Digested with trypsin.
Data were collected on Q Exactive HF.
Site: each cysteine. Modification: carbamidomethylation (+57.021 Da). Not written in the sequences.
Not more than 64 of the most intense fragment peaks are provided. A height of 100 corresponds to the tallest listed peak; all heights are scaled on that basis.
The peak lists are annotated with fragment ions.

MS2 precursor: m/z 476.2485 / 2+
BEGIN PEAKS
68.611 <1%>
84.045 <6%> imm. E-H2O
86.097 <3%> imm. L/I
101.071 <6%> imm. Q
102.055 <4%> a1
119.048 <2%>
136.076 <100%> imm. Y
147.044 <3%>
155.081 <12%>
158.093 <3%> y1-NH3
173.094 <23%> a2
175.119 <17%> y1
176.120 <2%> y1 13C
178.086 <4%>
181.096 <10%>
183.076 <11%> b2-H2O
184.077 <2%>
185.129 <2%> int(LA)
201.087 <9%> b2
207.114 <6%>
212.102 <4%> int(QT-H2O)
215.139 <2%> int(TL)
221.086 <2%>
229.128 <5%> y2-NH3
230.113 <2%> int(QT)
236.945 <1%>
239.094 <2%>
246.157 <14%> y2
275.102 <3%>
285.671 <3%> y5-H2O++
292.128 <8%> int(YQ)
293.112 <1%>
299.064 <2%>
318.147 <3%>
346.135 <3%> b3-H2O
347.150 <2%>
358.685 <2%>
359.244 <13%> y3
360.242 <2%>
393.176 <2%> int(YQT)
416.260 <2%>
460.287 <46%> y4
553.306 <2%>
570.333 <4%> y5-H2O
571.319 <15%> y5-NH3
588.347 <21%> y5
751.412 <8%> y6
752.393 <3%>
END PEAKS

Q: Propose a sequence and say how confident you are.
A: EAYQTLAR [99%]

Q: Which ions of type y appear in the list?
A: y1, y2, y3, y4, y5 and y6.

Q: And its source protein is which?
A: Cd(2+)-exporting ATPase (SP_2101, A0A0H2US09), residues 128 to 135.

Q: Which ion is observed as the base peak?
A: m/z 136.076 = imm. Y; the immonium ion of tyrosine.

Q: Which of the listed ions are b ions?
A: b2.